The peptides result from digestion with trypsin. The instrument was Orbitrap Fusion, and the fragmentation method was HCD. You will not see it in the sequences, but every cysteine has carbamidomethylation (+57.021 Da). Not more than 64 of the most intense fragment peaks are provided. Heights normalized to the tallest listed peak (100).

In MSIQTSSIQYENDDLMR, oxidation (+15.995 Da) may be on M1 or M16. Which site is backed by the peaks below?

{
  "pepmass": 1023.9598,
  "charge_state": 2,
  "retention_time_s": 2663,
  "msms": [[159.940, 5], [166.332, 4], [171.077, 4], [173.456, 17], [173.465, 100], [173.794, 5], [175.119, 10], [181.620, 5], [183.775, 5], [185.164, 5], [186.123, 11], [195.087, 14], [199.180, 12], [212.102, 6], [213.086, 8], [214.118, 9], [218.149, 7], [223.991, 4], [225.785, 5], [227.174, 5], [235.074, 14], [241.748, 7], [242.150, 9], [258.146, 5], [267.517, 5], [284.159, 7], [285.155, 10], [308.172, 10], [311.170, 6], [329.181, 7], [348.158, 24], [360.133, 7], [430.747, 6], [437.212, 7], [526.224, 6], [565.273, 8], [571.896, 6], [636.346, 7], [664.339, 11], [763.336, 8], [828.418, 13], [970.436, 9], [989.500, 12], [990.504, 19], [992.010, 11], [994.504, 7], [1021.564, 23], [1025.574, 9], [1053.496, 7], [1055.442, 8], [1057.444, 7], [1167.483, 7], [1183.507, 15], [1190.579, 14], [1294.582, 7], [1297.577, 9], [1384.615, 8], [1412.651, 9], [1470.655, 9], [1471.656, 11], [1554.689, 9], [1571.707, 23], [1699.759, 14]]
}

Localization to M1 is in line with b3 at 348.158, y9 at 1183.507 and y13 at 1571.707; localization to M16 is not. Modified at M1: M(+15.99)SIQTSSIQYENDDLMR.

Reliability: high, 99%
Assignments:
171.077	b2-64
175.119	y1
235.074	b2
284.159	b3-64
348.158	b3
763.336	y6
1055.442	y8
1183.507	y9
1470.655	y12
1471.656	y12 isotope
1554.689	y13-17
1571.707	y13
1699.759	y14